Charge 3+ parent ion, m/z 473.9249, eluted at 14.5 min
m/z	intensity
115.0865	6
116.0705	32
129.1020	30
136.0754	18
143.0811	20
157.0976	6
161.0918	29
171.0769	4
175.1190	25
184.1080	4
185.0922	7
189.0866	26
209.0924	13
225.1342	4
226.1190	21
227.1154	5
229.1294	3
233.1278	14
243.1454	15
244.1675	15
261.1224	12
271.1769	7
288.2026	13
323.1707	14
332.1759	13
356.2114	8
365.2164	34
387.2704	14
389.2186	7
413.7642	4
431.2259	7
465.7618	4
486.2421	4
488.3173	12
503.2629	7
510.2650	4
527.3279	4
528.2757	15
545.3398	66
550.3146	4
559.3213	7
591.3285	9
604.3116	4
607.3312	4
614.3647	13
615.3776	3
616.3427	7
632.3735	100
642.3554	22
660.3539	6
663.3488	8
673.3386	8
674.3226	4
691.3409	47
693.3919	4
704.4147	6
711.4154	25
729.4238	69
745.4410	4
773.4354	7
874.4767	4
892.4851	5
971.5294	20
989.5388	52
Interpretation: STNKPYPSGTVLR
Confidence: 99%
Modified residues: none; Calculated monoisotopic mass: 1418.7518 Da; Precursor mass error: +0.8 ppm; Cleavages seen: 11 of 12; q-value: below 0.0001; Species: Akkermansia muciniphila; Measured neutral mass: 1418.753 Da
Fragment ions: y6 632.37, y7 729.42, y5 545.34, y9 989.54, b6 691.34, y7++ 365.22, a2 161.09, b2 189.09, y1 175.12, y7-H2O 711.42, y9-H2O 971.53, Imm-Y 136.08, int. NK 243.15, b5 528.28, y3 387.27, int. PY-CO 233.13, y6-H2O 614.36, y2 288.20, int. PY 261.12, y4 488.32, a6 663.35, y7-H2O++ 356.21, int. PS 185.09, y2-NH3 271.18, y10++ 559.32, y11++ 616.34, b4 431.23, int. KPY 389.22, int. NKPY 503.26, int. PS-CO 157.10, y8 892.49, b2-H2O 171.08, y5-H2O 527.33, b5-H2O 510.27, y10-H2O++ 550.31, y11-H2O++ 607.33, y8-H2O 874.48

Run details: organism=Akkermansia muciniphila ATCC BAA-835. Sample details: strain: MucT (ATCC BAA-835); material: cells; medium: basal medium; treatment: vehicle control; time: 12 h. The proteins were cleaved with trypsin. Run on Orbitrap Exploris 480, fragmented with HCD.